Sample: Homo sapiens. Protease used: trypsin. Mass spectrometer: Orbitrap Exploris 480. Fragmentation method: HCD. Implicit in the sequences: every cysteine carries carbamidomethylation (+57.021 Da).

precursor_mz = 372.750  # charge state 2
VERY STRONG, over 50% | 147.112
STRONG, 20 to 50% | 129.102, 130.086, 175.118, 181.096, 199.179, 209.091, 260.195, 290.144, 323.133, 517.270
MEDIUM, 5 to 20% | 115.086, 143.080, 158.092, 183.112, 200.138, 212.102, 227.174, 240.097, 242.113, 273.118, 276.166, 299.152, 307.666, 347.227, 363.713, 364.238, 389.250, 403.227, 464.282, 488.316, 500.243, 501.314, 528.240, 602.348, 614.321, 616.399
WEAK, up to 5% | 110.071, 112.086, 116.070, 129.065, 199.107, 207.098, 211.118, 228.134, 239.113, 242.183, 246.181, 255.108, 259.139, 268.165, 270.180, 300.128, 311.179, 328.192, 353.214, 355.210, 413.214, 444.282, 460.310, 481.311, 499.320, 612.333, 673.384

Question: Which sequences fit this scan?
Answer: KGVITVK 95%

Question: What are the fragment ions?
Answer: y1 (147.11), y2 (246.18), y3 (347.23), y4 (460.31), y6 (616.40), b5 (499.32), y1-H2O (129.10), y1-NH3 (130.09), b3-NH3 (268.17), b5-H2O (481.31), precursor-NH3++ (364.24), int(GVI) (270.18)

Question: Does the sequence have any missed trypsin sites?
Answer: Yes, 1; the enzyme did not cut after K1.

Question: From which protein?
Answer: 60 kDa heat shock protein, mitochondrial (HSPD1, P10809), residues 196 to 202.